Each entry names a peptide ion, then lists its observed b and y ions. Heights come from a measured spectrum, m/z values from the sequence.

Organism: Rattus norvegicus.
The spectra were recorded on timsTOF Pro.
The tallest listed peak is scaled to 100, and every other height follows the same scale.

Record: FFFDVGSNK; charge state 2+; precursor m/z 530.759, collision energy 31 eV
  913.441 55 [y8]
  766.373 100 [y7]
  619.305 41 [y6]
  557.239 11 [b4]
  504.278 30 [y5]
  442.213 10 [b3]
  405.209 28 [y4]
  348.188 14 [y3]
  295.144 18 [b2]
  261.156 32 [y2]

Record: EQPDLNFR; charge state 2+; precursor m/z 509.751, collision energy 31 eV
  761.394 100 [y6]
  664.341 26 [y5]
  583.272 7 [b5]
  549.314 35 [y4]
  470.188 11 [b4]
  436.230 16 [y3]
  322.187 11 [y2]
  258.108 9 [b2]

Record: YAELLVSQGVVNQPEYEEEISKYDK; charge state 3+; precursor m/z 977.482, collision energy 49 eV
  1529.701 10 [y12]
  1384.187 16 [y24++]
  1348.669 29 [y23++]
  1303.605 20 [y10]
  1227.605 44 [y21++]
  1171.063 82 [y20++]
  1140.542 33 [y9]
  1121.529 19 [y19++]
  1078.013 24 [y18++]
  1013.984 53 [y17++]
  935.939 56 [y15++]
  886.405 32 [y14++]
  776.419 40 [b7]
  765.354 59 [y12++]
  753.414 10 [y6]
  689.387 65 [b6]
  640.330 22 [y5]
  590.318 43 [b5]
  477.234 27 [b4]
  425.203 17 [y3]
  364.150 100 [b3]
  277.153 45 [y4++]
  235.108 67 [b2]